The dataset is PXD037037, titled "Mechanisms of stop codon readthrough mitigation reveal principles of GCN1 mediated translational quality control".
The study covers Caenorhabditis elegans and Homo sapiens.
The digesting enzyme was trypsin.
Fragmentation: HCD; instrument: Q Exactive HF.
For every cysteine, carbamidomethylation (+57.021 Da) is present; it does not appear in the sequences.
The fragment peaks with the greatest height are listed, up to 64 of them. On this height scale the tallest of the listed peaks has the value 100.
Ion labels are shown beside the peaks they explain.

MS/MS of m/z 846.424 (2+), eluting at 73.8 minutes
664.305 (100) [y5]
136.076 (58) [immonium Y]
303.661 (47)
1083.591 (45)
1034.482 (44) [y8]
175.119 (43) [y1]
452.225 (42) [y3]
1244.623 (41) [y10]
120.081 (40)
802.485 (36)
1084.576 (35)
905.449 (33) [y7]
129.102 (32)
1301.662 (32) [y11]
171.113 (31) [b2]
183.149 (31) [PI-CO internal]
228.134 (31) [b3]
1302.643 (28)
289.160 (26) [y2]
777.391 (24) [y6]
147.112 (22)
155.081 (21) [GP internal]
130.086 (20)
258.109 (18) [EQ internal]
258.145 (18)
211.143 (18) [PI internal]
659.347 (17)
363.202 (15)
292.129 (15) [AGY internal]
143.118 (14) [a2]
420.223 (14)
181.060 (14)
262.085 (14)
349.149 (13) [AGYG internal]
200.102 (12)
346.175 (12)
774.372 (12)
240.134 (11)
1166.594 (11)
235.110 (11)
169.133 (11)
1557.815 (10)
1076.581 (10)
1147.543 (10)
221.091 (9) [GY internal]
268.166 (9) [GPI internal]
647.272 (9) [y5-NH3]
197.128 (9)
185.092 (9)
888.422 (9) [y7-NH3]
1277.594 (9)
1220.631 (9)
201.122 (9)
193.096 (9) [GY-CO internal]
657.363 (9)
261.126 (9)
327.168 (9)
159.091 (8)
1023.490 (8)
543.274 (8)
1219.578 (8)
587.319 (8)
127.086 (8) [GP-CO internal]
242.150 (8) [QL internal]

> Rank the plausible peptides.
VAGYGPIEQLPDYNR, probability 0.99

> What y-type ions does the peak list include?
y1, y2, y3, y5, y6, y7, y8, y10 and y11.